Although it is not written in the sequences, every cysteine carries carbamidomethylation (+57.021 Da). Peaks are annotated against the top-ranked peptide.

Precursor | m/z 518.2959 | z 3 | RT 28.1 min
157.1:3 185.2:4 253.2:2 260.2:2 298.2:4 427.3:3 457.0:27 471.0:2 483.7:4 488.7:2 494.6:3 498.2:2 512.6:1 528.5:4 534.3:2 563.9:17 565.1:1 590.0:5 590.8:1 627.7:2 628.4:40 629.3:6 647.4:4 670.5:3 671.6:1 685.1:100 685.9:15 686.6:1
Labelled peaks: 157.1 is a2, 185.2 is b2, 298.2 is b3, 427.3 is b4, 457.0 is y12+++, 494.6 is y13+++, 528.5 is y9++, 563.9 is y10++, 628.4 is y11++, 647.4 is b12++, 685.1 is y12++
Call: ALLEADANLRPELK, 99%
Chemical formula: C68H117N19O22
Theoretical neutral mass: 1551.8621 Da
Mass error: +2.5 ppm
Share of listed intensity explained: 80%
Bonds covered: 6 of 13
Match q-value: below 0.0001
Source protein: Small ribosomal subunit protein uS9 (rpsI, A0AAC9W2T3)
Taxon: Eubacterium limosum
Observed mass: 1551.866 Da
Order taken from the database: D6-E12, L13-K14

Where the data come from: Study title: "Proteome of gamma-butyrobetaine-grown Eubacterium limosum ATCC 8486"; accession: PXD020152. Biological source: Eubacterium limosum. Recorded for this sample: strain: ATCC 8486; genome: CP019962.1; material: cells; treatment: gamma-butyrobetaine as growth substrate; dose: 50 mM; medium: defined anaerobic low salt medium. Digestion protease: trypsin. These spectra were measured on Orbitrap Fusion. Fragments were measured at unit resolution, so match them within 0.5 m/z.